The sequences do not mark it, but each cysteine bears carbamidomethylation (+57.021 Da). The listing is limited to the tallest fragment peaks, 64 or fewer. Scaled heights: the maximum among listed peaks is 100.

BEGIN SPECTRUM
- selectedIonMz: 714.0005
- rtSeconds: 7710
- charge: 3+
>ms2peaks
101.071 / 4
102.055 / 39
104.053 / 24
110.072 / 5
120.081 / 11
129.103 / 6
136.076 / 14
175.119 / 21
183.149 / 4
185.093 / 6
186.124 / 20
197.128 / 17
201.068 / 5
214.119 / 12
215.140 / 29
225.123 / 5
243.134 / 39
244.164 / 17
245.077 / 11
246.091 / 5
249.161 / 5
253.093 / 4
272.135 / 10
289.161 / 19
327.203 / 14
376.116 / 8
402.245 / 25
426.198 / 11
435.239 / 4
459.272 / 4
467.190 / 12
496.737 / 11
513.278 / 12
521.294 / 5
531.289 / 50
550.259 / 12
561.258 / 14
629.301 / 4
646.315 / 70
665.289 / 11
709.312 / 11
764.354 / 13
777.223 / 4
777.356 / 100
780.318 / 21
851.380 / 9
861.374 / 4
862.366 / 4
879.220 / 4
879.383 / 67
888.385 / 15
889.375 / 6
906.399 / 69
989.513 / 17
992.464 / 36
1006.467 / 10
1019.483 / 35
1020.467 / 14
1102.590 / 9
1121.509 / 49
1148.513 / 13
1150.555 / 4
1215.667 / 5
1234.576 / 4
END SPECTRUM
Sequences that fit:
  DPTVHDDVLELEMDELNR [secure, 99%]
Mods: none
Chemical formula: C89H142N24O35S
Calculated monoisotopic mass: 2138.9790 Da
Precursor mass error: +0.3 ppm
Explained intensity: 76%
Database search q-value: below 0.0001
Interpreted peaks: 175.119 y1; 289.161 y2; 402.245 y3; 531.289 y4; 646.315 y5; 777.356 y6; 906.399 y7; 1019.483 y8; 1148.513 y9; 550.259 b5; 665.289 b6; 780.318 b7; 879.383 b8; 992.464 b9; 496.737 b9²⁺; 1121.509 b10; 561.258 b10²⁺; 272.135 y2-NH3; 513.278 y4-H2O; 888.385 y7-H2O; 889.375 y7-NH3; 861.374 b8-H2O; 185.093 a2; 215.140 internal LE-CO; 225.123 internal LE-H2O; 243.134 internal LE; 245.077 internal DE; 253.093 internal HD; 376.116 internal EMD; 467.190 internal VHDD; 102.055 immonium E; 104.053 immonium M; 110.072 immonium H

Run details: This sample is of Homo sapiens origin. The sample: strain: U2OS; material: cells. Proteins were digested with trypsin. The mass spectrometer used for acquisition was Q Exactive.